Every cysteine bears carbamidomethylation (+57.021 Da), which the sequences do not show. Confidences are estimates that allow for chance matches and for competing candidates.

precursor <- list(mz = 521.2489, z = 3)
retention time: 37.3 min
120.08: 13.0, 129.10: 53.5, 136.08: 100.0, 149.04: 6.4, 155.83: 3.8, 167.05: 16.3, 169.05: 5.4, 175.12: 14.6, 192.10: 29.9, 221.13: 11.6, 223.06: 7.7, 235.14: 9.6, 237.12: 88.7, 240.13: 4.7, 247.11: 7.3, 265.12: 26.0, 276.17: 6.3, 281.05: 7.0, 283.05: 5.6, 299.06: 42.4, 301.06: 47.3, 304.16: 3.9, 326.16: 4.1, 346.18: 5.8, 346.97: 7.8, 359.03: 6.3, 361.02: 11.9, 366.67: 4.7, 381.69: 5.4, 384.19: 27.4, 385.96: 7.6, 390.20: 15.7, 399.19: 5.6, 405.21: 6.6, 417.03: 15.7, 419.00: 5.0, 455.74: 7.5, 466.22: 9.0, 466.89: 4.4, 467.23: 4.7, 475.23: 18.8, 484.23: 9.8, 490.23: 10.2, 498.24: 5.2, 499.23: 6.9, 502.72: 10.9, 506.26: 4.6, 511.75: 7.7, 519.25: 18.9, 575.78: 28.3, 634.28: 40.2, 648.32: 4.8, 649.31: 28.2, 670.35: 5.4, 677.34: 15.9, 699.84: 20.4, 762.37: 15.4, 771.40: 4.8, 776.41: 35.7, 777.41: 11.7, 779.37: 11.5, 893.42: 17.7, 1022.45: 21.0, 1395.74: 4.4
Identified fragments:
- 175.12: y1
- 390.20: y3
- 519.25: y4
- 634.28: y5
- 762.37: y6
- 381.69: y6++
- 893.42: y7
- 1022.45: y8
- 575.78: y9++
- 649.31: y10++
- 699.84: y11++
- 466.89: y11+++
- 265.12: b2
- 502.72: y8-H2O++
- 247.11: b2-H2O
- 326.16: b5-H2O++
- 237.12: a2
- 384.19: a3
- 276.17: int FK
- 506.26: int TFKE
- 120.08: imm(F)
- 136.08: imm(Y)
- 467.23: y11+++ isotope
Likeliest peptide: YTFKEMKDETNR (confidence 99%)
Intensity explained: 51%
Bonds covered: 10 of 11
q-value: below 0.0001
Observed mass: 1560.725 Da
Order not fixed by the main ion series: T10-N11

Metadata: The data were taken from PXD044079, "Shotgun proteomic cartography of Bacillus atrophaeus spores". The sample under study is from Bacillus atrophaeus ATCC 9372. Conditions of this sample: strain: ATCC 9372; material: spores; extract: SDS-PAGE single band, trypsin digest. The proteins were cleaved with trypsin. MS instrument: Q Exactive HF.